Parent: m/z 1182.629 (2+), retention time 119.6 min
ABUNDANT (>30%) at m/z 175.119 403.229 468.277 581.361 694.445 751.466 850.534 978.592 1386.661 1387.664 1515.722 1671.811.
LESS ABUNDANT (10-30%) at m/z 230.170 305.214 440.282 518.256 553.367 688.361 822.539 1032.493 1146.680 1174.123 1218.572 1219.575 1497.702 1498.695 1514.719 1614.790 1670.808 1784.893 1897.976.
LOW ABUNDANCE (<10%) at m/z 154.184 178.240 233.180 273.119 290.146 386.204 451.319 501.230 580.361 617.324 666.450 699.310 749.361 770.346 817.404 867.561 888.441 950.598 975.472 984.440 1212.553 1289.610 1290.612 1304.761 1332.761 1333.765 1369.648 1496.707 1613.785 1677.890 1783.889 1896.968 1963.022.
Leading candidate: (tmtpro)-YLLGVQPAWGSAEAVDIDR (99%)
Mods: a TMTpro tag on the N-terminus; Chemical formula: C101[13C]7H167N25[15N]2O32; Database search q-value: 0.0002; Order not shown by the fragments: none
Annotation: 175.12 [y1], 273.12 [y2-NH3], 290.15 [y2], 305.21 [intact tag], 386.20 [y3-NH3], 403.23 [y3], 440.28 [a1], 468.28 [b1], 501.23 [y4-NH3], 518.26 [y4], 553.37 [a2], 581.36 [b2], 617.32 [y5], 666.45 [a3], 688.36 [y6], 694.45 [b3], 751.47 [b4], 817.40 [y7], 822.54 [a5], 850.53 [b5], 888.44 [y8], 950.60 [a6], 975.47 [y9], 978.59 [b6], 1032.49 [y10], 1146.68 [b8], 1174.12 [p-NH3++], 1218.57 [y11], 1219.58 [y11 isotope], 1289.61 [y12], 1304.76 [a9], 1332.76 [b9], 1333.77 [b9 isotope], 1369.65 [y13-NH3], 1386.66 [y13], 1387.66 [y13 isotope], 1496.71 [y14-H2O], 1497.70 [y14-NH3], 1498.70 [y14-NH3 isotope], 1514.72 [y14], 1613.79 [y15], 1614.79 [y15 isotope], 1670.81 [y16], 1783.89 [y17], 1896.97 [y18]

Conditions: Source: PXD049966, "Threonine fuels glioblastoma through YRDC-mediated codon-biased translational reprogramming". Sample source (organism): Homo sapiens. Sample conditions: strain: GSC456; material: glioblastoma stem cells; health: glioblastoma; fraction: 04. For digestion, trypsin was used. Instrument and fragmentation method: Orbitrap Fusion Lumos, HCD.